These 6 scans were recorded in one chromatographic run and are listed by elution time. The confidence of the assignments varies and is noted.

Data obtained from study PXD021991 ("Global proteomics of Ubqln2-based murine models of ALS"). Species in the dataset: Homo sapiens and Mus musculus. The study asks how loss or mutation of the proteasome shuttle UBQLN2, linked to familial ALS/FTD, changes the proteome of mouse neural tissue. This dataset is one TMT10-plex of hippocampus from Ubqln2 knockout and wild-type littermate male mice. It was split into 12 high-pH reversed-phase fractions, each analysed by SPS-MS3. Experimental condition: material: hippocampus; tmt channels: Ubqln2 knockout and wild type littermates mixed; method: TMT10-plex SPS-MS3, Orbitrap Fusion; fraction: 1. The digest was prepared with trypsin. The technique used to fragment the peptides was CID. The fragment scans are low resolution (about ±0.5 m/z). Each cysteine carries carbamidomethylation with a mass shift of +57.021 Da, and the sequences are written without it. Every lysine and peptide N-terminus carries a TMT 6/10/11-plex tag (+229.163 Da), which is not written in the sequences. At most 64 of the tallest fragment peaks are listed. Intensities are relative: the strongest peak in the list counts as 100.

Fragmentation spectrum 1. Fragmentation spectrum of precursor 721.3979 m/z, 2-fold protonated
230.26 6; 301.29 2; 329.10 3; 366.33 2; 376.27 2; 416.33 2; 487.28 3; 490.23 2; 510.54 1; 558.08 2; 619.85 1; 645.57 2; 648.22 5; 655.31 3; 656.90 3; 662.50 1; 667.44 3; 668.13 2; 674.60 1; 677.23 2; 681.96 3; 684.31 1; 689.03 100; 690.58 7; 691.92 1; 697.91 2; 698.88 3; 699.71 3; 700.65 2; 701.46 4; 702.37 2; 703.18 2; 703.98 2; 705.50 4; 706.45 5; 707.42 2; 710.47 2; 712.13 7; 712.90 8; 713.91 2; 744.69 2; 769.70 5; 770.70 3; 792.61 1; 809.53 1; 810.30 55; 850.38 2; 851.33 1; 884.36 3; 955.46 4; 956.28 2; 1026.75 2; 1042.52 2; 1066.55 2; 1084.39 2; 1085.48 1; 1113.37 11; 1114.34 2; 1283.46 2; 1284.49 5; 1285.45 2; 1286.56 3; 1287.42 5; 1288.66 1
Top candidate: VSAACSFNK
Conf.: 0.90
Other contenders: n/a
Calculated mass: 1440.7801 Da
Explained intensity: 12%
Protein match: Vezatin (Vezt, Q3ZK22)
Protein's organism: Mus musculus
Measured neutral mass: 1440.781 Da
Peaks accounted for:
y8+: 1113.37
y4-H2O+: 706.45
y6+: 955.46
y5+: 884.36
b3+: 487.28
b1+: 329.10
y8+ iso1: 1114.34
a1+: 301.29
y2+: 490.23
y6+ iso1: 956.28
y4-H2O+ iso1: 707.42

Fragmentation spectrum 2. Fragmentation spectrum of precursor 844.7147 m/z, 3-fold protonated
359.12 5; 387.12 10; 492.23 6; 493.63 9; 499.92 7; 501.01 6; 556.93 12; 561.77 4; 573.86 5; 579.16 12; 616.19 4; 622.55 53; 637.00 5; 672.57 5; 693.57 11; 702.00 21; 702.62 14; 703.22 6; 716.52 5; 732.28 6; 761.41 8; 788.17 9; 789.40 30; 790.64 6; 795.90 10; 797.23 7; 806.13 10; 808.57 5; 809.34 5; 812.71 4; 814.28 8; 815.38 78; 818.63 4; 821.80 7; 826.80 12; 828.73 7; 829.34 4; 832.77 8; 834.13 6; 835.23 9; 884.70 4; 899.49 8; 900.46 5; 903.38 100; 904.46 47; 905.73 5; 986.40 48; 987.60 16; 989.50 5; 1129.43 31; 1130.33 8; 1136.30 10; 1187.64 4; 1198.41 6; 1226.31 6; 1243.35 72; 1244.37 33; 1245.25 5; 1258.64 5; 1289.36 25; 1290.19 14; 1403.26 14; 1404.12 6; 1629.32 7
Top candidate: DFSPINPECPCPTCQTHSR
Conf.: 0.99
Other contenders: n/a
Calculated mass: 2531.1195 Da
Explained intensity: 71%
Protein match: Queuine tRNA-ribosyltransferase catalytic subunit 1 (Qtrt1, Q9JMA2)
Protein's organism: Mus musculus
Measured neutral mass: 2531.122 Da
Peaks accounted for:
b6+: 903.38
y13++: 815.38
y10+: 1243.35
y10++: 622.55
y8+: 986.40
b6+ iso1: 904.46
y10+ iso1: 1244.37
b8+: 1129.43
b5+: 789.40
b9+: 1289.36
y11++: 702.00
y8+ iso1: 987.60
b9+ iso1: 1290.19
y11+: 1403.26
b3+: 579.16
y13-H2O++: 806.13
b17++: 1136.30
y8++: 493.63
y6+: 788.17
b8+ iso1: 1130.33
b2+: 492.23
y11+ iso1: 1404.12
y9++: 573.86

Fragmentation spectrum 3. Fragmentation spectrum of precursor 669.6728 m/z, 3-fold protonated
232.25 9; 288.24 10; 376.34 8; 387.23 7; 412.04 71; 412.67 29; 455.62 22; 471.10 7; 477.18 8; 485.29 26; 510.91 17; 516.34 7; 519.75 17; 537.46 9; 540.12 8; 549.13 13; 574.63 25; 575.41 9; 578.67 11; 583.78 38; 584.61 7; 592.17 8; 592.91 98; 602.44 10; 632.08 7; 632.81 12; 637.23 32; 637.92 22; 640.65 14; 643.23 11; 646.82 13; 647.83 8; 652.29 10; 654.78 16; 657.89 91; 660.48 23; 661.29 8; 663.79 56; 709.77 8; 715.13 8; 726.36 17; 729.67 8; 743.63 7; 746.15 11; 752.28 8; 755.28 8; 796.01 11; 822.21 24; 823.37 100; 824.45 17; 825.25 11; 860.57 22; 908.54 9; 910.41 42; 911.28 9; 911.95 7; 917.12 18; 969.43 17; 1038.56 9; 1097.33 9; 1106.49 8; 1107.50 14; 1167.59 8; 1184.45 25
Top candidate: M(ox)SQDDFQSPPIVELR
Conf.: 0.99
Other contenders: n/a
Calculated mass: 2005.9982 Da
Explained intensity: 56%
Measured neutral mass: 2005.997 Da
Peaks accounted for:
y7+: 823.37
b8++: 592.91
y7++: 412.04
prec-H2O+++: 663.79
y8+: 910.41
b8-H2O++: 583.78
b8+: 1184.45
b5+: 822.21
y8++: 455.62
b13++: 860.57
b14++: 917.12
y7+ iso1: 824.45
y9++: 519.75
y6+: 726.36
b6+: 969.43
b7++: 549.13
b11++: 746.15
b12++: 796.01
y2+: 288.24
b7+: 1097.33
y8+ iso1: 911.28
y9+: 1038.56
y10-H2O+: 1167.59
b3+: 592.17
b7-H2O++: 540.12
y4+: 516.34

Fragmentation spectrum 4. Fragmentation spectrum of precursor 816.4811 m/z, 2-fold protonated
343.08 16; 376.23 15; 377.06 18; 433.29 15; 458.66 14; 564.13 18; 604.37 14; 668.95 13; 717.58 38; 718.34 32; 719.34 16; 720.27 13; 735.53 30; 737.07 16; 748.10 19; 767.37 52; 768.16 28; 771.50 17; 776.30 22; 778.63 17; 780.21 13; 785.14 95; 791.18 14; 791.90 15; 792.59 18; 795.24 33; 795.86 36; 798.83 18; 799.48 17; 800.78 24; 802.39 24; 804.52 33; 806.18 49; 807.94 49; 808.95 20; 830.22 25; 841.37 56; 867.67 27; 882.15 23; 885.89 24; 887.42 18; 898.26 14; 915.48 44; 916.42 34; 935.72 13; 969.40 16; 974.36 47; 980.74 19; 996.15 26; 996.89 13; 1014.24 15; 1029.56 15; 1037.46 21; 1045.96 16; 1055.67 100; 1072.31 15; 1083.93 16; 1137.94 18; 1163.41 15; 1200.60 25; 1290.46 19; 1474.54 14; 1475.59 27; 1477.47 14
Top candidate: LCIEGNIAVGK
Conf.: 0.75
Other contenders: n/a
Measured neutral mass: 1630.948 Da
Peaks accounted for:
b5+: 802.39
y7+: 887.42
b1+: 343.08
y1+: 376.23
y2+: 433.29
b7+: 1029.56

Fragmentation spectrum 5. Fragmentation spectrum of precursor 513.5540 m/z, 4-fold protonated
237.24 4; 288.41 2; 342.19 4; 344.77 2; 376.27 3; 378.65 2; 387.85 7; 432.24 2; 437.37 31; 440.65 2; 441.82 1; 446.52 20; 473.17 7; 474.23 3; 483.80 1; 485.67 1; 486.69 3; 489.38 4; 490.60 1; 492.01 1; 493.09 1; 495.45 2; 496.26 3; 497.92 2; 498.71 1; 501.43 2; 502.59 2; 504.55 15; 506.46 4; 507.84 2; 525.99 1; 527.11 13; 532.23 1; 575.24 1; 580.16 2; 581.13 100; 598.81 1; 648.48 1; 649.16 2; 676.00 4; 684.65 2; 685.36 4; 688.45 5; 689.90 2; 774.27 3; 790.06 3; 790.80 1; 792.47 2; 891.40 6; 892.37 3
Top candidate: AGPYSSVPPPSVPLPK
Conf.: 0.90
Other contenders: n/a
Calculated mass: 2050.1869 Da
Explained intensity: 62%
Protein match: Nucleolar and coiled-body phosphoprotein 1 (Nolc1, E9Q5C9)
Protein's organism: Mus musculus
Measured neutral mass: 2050.187 Da
Peaks accounted for:
y9++: 581.13
b3-H2O+ or b7-H2O++: 437.37
b7++: 446.52
y2+: 473.17
b7+: 891.40
y2++: 237.24
b7+ iso1: 892.37
y2+ iso1: 474.23
b6-H2O+: 774.27
y1+: 376.27
b6+: 792.47

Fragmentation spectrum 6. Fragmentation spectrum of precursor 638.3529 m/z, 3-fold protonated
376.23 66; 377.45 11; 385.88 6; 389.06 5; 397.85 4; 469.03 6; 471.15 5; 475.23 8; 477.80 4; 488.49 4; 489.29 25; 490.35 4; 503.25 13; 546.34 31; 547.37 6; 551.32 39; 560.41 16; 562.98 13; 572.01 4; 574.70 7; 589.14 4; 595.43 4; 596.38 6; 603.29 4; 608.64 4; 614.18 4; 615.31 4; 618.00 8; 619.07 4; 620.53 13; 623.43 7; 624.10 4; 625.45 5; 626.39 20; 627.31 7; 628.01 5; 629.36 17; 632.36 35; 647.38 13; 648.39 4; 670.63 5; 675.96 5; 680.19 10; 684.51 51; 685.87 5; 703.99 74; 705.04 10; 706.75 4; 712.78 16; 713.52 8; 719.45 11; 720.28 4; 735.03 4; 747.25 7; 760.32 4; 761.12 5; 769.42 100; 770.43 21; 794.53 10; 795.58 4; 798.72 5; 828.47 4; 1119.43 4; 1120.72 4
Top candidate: SDAPPTSSFFTGLK
Conf.: 0.99
Other contenders: n/a
Calculated mass: 1912.0348 Da
Explained intensity: 65%
Protein match: SH3 domain-binding protein 4 (Sh3bp4, Q921I6)
Protein's organism: Mus musculus
Measured neutral mass: 1912.037 Da
Peaks accounted for:
b13++: 769.42
b12-H2O++: 703.99
y1+: 376.23
b11++: 684.51
b9-H2O++: 551.32
prec-H2O+++: 632.36
y3+: 546.34
y2+: 489.29
y4-H2O+: 629.36
b12++: 712.78
b9++: 560.41
b3+: 503.25
y4+: 647.38
y5+: 794.53
a3+: 475.23
y3+ iso1: 547.37
b9+: 1119.43
y5+ iso1: 795.58
y2+ iso1: 490.35
y4+ iso1: 648.39